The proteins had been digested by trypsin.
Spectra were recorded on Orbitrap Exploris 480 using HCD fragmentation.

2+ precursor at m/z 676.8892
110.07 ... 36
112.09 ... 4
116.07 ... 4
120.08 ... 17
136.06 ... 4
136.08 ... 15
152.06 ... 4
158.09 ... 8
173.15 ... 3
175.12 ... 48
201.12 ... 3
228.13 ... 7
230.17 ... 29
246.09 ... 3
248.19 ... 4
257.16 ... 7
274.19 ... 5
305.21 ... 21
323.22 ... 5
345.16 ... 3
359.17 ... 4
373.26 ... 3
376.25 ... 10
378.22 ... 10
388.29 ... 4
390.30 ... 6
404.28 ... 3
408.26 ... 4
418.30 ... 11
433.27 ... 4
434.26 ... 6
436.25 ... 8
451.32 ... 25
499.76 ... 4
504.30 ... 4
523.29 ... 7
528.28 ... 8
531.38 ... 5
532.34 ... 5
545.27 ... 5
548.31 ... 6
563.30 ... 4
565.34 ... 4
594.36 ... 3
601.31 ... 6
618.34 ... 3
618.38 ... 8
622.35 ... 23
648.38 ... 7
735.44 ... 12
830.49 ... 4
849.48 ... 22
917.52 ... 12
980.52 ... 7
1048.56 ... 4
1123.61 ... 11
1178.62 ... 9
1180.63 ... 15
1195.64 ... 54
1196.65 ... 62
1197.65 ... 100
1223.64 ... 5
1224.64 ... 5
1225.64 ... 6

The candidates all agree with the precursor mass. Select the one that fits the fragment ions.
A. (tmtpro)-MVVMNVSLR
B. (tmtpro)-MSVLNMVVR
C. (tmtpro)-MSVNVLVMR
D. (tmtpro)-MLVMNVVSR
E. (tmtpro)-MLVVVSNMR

Answer: B
Matching the b and y ions to the spectrum gives 3 for A, 13 for B, 6 for C, 3 for D and 3 for E.

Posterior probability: 99%
Fragment annotation: 112.09 is immonium R-NH3 | 158.09 is y1-NH3+ | 175.12 is y1+ | 257.16 is y2-NH3+ | 274.19 is y2+ | 305.21 is tag ion | 345.16 is internal NMV | 359.17 is internal LNM | 373.26 is y3+ | 408.26 is a1+ | 436.25 is b1+ | 504.30 is y4+ | 523.29 is b2+ | 594.36 is a3+ | 601.31 is y5-NH3+ | 618.34 is y5+ | 622.35 is b3+ | 735.44 is b4+ | 830.49 is y7+ | 849.48 is b5+ | 917.52 is y8+ | 980.52 is b6+